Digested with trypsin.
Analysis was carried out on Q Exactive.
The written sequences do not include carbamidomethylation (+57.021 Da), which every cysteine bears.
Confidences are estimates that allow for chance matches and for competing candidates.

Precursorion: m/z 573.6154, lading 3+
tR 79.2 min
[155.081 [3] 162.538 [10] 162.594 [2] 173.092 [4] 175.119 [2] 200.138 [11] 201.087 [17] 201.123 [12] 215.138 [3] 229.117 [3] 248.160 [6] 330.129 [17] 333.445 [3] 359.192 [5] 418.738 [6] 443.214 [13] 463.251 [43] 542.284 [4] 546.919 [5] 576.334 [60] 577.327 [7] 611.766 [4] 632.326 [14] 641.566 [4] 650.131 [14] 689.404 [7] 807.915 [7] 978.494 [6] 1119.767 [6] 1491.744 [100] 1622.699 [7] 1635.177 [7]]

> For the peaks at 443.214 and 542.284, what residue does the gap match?
Observed 99.070, residue mass 99.068, matched to valine (V).

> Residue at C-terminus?
K (lysine).

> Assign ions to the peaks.
248.160 is y2 +TK | 463.251 is y4 +SQ | 576.334 is y5 +L | 201.087 is b2 +AE | 330.129 is b3 +E | 443.214 is b4 +I | 542.284 is b5 +V | 359.192 is y3-17 | 173.092 is a2 | 201.123 is internal-LS | 229.117 is internal-VE

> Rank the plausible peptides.
AEEIVEDDEILSQTK
Certainty: 0.99

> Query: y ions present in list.
y2, y4 and y5.

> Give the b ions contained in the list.
b2, b3, b4 and b5.

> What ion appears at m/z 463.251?
m/z 463.251: y4, the last 4 residues (SQTK), charge 1+.

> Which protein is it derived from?
Microtubule-associated protein 1B (LOC113076140, A0A6P6N644, Carassius auratus), residues 814 to 828.